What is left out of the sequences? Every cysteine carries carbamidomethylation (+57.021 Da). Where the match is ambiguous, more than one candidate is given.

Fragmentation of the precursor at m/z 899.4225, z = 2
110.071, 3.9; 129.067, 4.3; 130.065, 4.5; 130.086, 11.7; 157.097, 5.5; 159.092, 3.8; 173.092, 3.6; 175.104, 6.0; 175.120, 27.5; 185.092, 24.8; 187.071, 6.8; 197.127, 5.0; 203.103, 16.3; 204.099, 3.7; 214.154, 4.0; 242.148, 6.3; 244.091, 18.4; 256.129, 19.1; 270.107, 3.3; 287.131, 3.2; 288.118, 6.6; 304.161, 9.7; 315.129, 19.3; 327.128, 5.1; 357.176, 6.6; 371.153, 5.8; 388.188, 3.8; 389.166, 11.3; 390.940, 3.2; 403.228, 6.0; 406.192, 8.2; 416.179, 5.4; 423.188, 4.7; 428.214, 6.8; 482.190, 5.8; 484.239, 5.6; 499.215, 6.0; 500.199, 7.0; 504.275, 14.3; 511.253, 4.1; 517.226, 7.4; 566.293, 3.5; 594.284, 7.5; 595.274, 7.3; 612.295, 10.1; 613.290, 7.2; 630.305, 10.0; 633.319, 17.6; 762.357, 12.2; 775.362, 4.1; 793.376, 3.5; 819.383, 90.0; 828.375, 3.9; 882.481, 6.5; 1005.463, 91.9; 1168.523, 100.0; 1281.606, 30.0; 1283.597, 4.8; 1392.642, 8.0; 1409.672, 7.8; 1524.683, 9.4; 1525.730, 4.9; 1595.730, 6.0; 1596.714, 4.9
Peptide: TTADQLYWGEETVER 99%
Modifications: none | Intensity explained: 84% | Cleavages seen: 13 of 14 | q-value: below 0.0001 | Measured neutral mass: 1796.830 Da
Fragment ions:
| m/z | ion |
|---|---|
| 175.120 | y1 |
| 304.161 | y2 |
| 403.228 | y3 |
| 504.275 | y4 |
| 633.319 | y5 |
| 762.357 | y6 |
| 819.383 | y7 |
| 1005.463 | y8 |
| 1168.523 | y9 |
| 1281.606 | y10 |
| 1409.672 | y11 |
| 1524.683 | y12 |
| 1595.730 | y13 |
| 203.103 | b2 |
| 389.166 | b4 |
| 517.226 | b5 |
| 630.305 | b6 |
| 793.376 | b7 |
| 287.131 | y2-NH3 |
| 1392.642 | y11-NH3 |
| 185.092 | b2-H2O |
| 256.129 | b3-H2O |
| 371.153 | b4-H2O |
| 499.215 | b5-H2O |
| 500.199 | b5-NH3 |
| 612.295 | b6-H2O |
| 613.290 | b6-NH3 |
| 775.362 | b7-H2O |
| 175.104 | a2 |
| 173.092 | int(TA) |
| 187.071 | int(AD) |
| 214.154 | int(QL-CO) |
| 242.148 | int(QL) |
| 244.091 | int(DQ) |
| 270.107 | int(TAD-H2O) |
| 288.118 | int(TAD) |
| 315.129 | int(ADQ) |
| 357.176 | int(DQL) |
| 416.179 | int(TADQ) |
| 428.214 | int(ADQL) |
| 159.092 | immonium W |

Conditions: The digestion used trypsin. Recorded with HCD fragmentation (instrument: Q Exactive).